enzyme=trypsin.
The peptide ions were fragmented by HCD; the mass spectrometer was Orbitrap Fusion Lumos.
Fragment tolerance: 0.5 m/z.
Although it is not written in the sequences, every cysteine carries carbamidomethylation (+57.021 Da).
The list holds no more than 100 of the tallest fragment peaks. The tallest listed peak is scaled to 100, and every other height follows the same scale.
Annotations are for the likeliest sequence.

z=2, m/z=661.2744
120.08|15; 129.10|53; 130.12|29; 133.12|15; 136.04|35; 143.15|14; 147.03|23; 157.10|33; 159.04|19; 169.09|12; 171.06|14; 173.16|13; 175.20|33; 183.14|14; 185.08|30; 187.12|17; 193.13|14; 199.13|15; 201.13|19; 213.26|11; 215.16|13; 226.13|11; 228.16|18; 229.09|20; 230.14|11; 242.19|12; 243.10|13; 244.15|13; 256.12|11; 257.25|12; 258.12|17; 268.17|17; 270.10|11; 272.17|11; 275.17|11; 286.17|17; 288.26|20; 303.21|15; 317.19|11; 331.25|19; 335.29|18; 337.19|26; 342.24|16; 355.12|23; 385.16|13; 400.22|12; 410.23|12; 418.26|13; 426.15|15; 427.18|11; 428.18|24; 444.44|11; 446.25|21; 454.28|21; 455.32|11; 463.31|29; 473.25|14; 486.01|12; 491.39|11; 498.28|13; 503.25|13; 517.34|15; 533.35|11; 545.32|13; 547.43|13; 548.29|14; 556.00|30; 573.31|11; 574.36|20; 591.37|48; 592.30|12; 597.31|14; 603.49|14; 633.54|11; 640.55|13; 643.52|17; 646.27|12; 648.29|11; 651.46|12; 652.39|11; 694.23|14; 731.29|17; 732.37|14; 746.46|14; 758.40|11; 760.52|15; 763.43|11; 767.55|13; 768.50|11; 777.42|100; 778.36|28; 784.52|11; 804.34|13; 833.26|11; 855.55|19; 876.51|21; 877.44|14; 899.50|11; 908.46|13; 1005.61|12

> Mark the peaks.
y1-H2O 157.10, a2 171.06, y1 175.20, b2 199.13, a3 258.12, b3-H2O 268.17, b3 286.17, y2-H2O 317.19, y2 335.29, a4 418.26, b4-H2O 428.18, b4 446.25, y3 463.31, b5 545.32, y4-H2O 573.31, y4-NH3 574.36, y4 591.37, y4 13C 592.30, b6 731.29, y5 777.42, y5 13C 778.36, y6 876.51, y6 13C 877.44

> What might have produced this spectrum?
[Gln->pyro-Glu]-QSSCVWQQCR
Estimated confidence: 99%
Alternative assignments: none close

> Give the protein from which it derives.
Uncharacterized protein (A0A913X7D0), residues 119 to 128.

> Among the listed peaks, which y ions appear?
y1, y2, y3, y4, y5 and y6.